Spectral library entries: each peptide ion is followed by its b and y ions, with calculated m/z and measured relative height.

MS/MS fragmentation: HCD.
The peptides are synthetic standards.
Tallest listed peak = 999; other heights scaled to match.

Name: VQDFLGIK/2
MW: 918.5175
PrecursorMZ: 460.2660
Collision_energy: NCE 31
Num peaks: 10
147.113 120 y1
228.134 200 b2
260.197 60 y2
317.218 330 y3
343.161 40 b3
410.732 40 y7++
430.302 140 y4
577.371 200 y5
692.398 999 y6
820.456 500 y7

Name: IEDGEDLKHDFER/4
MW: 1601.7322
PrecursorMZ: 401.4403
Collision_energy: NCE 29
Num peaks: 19
175.119 579 y1
226.119 49 y3++
235.110 37 y5+++
243.134 210 b2
304.162 173 y2
315.503 296 y7+++
352.162 752 y5++
415.867 358 y10+++
416.209 691 y6++
451.230 542 y3
454.209 296 y11+++
472.751 555 y7++
530.265 814 y8++
566.257 801 y4
594.786 358 y9++
623.297 851 y10++
680.810 271 y11++
703.316 999 y5
831.411 210 y6

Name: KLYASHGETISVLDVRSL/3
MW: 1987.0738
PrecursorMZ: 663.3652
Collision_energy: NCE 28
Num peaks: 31
110.071 53 immonium H
132.102 53 y1
219.134 42 y2
242.186 74 b2
350.692 32 b6++
351.711 63 y6++
375.235 53 y3
379.203 53 b7++
443.725 273 b8++
474.303 715 y4
494.248 547 b9++
550.790 410 b10++
589.330 662 y5
594.306 389 b11++
643.841 158 b12++
700.378 147 b6
702.414 757 y6
713.388 53 y13++
756.904 53 y14++
757.896 84 b14++
792.423 116 y15++
801.483 347 y7
873.955 305 y16++
885.481 42 b16++
886.442 84 b8
888.515 999 y8
930.497 242 y17++
987.489 168 b9
1001.599 137 y9
1100.573 53 b10
1102.647 105 y10

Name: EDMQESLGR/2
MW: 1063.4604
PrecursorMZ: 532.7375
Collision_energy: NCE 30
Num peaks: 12
175.119 90 y1
232.140 370 y2
245.077 290 b2
345.182 40 y6++
345.224 200 y3
376.117 40 b3
410.703 90 y7++
432.257 709 y4
561.299 999 y5
689.358 659 y6
820.398 320 y7
935.425 100 y8

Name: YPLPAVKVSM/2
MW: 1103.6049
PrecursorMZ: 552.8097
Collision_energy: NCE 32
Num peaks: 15
150.058 110 y1
237.090 210 y2
261.123 769 b2
366.210 589 y7++
374.207 210 b3
422.752 30 y8++
464.254 200 y4
471.278 50 y9++
563.322 130 y5
634.359 70 y6
641.366 40 b6
731.412 999 y7
769.461 50 b7
844.496 190 y8
941.549 40 y9

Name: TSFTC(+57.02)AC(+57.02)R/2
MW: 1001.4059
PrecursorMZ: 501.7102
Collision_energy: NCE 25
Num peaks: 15
175.119 70 y1
189.087 410 b2
283.612 20 y4++
334.136 80 y5++
335.150 80 y2
336.155 70 b3
406.187 200 y3
407.670 559 y6++
437.203 60 b4
451.186 50 y7++
566.217 639 y4
667.265 999 y5
668.271 230 b6
814.333 919 y6
901.365 130 y7

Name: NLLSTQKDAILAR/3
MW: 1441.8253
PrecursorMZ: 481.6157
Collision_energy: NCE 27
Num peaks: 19
175.119 30 y1
228.134 160 b2
246.156 40 y2
341.218 70 b3
359.240 140 y3
393.745 20 y7++
457.775 30 y8++
472.324 60 y4
508.298 130 y9++
542.803 40 b10++
551.814 490 y10++
599.346 70 b11++
608.356 999 y11++
658.388 140 y6
664.898 80 y12++
786.483 80 y7
914.542 30 y8
971.516 20 b9
1015.589 10 y9

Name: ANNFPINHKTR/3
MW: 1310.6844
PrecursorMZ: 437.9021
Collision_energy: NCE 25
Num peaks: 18
175.119 10 y1
186.087 170 b2
271.164 10 y4++
276.167 20 y2
300.130 60 b3
328.185 40 y5++
384.727 60 y6++
404.262 30 y3
433.254 999 y7++
447.199 20 b4
506.788 330 y8++
541.320 30 y4
563.809 320 y9++
569.294 10 b10++
620.831 70 y10++
655.363 80 y5
768.448 30 y6
865.500 140 y7

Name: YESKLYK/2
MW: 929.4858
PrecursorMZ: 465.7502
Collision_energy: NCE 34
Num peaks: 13
147.113 480 y1
293.113 290 b2
310.176 609 y2
319.697 40 y5++
380.145 30 b3
384.219 20 y6++
423.260 440 y3
508.240 50 b4
551.355 110 y4
621.324 260 b5
638.387 999 y5
767.430 639 y6
784.388 30 b6

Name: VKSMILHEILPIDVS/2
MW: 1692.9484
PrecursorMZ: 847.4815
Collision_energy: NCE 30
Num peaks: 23
205.118 120 y2
228.171 70 b2
315.203 30 b3
320.145 40 y3
469.760 70 b8++
526.302 70 b9++
530.282 450 y5
559.327 50 b5
582.844 180 b10++
631.370 260 b11++
643.366 70 y6
672.411 60 b6
687.913 80 b12++
745.426 420 b13++
794.960 130 b14++
809.470 100 b7
938.513 210 b8
1051.597 360 b9
1135.636 30 y10
1164.681 999 b10
1374.818 70 b12
1466.792 30 y13
1489.845 150 b13

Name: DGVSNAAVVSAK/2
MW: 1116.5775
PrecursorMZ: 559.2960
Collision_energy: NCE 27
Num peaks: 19
147.113 30 y1
173.056 100 b2
218.150 30 y2
272.124 260 b3
305.182 180 y3
359.156 80 b4
404.250 150 y4
423.738 20 y9++
473.272 30 y10++
503.319 120 y5
544.236 40 b6
574.356 310 y6
615.273 20 b7
645.393 210 y7
714.342 20 b8
759.436 250 y8
813.410 10 b9
846.468 999 y9
945.536 20 y10

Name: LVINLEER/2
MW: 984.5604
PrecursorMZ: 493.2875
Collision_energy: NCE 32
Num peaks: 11
175.119 90 y1
213.160 360 b2
304.162 140 y2
326.244 10 b3
387.211 10 y6++
433.204 90 y3
440.287 10 b4
546.288 160 y4
660.331 490 y5
773.415 999 y6
872.484 110 y7

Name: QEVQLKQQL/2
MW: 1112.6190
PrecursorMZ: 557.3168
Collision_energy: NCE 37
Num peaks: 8
132.102 884 y1
258.108 999 b2
260.160 250 y2
357.177 903 b3
516.314 807 y4
629.398 538 y5
726.414 173 b6
757.457 269 y6

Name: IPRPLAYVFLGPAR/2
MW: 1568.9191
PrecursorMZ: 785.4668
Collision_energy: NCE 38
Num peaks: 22
175.119 450 y1
211.144 130 b2
343.209 70 y3
367.245 300 b3
400.230 140 y4
513.314 50 y5
577.382 30 b5
602.348 20 y11++
648.419 50 b6
660.383 110 y6
680.398 150 y12++
728.925 140 y13++
759.451 130 y7
811.482 90 b7
910.551 150 b8
922.515 150 y8
993.552 180 y9
1057.619 140 b9
1106.636 70 y10
1170.703 100 b10
1203.688 999 y11
1227.725 130 b11